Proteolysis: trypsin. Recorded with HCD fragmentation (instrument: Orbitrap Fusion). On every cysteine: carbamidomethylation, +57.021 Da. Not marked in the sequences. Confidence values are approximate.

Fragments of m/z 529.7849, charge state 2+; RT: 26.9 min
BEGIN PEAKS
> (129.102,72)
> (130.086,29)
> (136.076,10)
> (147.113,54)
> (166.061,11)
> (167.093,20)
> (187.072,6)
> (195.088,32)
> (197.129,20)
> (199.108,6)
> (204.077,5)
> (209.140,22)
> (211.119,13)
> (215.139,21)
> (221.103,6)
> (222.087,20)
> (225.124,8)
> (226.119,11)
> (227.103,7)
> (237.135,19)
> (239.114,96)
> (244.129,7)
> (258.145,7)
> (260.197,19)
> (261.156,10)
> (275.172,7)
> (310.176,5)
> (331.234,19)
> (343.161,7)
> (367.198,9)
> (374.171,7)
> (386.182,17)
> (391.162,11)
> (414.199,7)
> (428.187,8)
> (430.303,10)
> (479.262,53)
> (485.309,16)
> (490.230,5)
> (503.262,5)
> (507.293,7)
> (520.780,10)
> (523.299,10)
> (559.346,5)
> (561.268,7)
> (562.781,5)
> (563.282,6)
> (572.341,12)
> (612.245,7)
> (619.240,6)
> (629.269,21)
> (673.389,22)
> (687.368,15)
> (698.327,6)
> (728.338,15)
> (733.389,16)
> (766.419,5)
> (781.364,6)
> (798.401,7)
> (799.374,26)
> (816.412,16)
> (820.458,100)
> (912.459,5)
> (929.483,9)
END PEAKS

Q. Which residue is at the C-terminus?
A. Lysine [K].

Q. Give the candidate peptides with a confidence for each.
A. {"THFNEVALK": 0.99}

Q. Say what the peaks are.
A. y1-H2O at 129.10 | y1-NH3 at 130.09 | y1 at 147.11 | a2 at 211.12 | b2-H2O at 221.10 | b2 at 239.11 | y2 at 260.20 | y3 at 331.23 | int. NEV at 343.16 | b3 at 386.18 | int. FNE at 391.16 | int. NEVA at 414.20 | y4 at 430.30 | y8++ at 479.26 | int. FNEV at 490.23 | precursor-H2O++ at 520.78 | y5 at 559.35 | b5-NH3 at 612.25 | b5 at 629.27 | y6 at 673.39 | b6 at 728.34 | b7-H2O at 781.36 | b7 at 799.37 | y7 at 820.46 | b8 at 912.46
Probable second peptide in the scan: ELEDSPIQK [z=2] - y2 at 275.17 | y4 at 485.31 | y5 at 572.34 | y6 at 687.37 | y7 at 816.41